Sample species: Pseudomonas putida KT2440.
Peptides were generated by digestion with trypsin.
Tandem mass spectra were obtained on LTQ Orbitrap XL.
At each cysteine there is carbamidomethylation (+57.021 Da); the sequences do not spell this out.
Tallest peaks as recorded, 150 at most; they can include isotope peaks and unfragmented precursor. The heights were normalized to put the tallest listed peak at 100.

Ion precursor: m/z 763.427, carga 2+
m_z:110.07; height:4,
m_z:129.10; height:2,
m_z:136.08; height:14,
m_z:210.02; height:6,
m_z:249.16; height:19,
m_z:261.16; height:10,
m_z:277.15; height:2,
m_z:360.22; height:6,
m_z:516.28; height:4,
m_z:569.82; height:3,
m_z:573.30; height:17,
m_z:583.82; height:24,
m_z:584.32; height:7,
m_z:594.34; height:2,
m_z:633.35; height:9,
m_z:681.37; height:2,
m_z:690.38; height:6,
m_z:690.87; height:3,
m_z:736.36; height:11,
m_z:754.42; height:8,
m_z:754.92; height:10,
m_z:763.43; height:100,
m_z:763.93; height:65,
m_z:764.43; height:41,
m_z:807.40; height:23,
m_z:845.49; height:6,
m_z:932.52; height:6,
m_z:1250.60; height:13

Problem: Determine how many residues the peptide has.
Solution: The peptide has 13 residues.

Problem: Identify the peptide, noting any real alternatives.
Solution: ERFTVLVSPHVNK
Posterior probability: 90%

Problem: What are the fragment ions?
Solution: 110.07 -> H immonium, 129.10 -> y1-H2O, 261.16 -> y2, 360.22 -> y3, 583.82 -> b10^2, 584.32 -> b10^2 13C, 594.34 -> y5, 633.35 -> b11^2, 681.37 -> y6, 690.38 -> b12^2, 754.42 -> precursor-H2O^2, 754.92 -> precursor-NH3^2, 763.43 -> precursor^2, 763.93 -> precursor^2 13C, 764.43 -> precursor^2 13C2, 845.49 -> b7, 932.52 -> b8

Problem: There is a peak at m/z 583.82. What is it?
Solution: m/z 583.82 is b10^2: the first 10 residues (ERFTVLVSPH), charge 2+.

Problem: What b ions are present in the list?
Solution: b7, b8, b10, b11 and b12.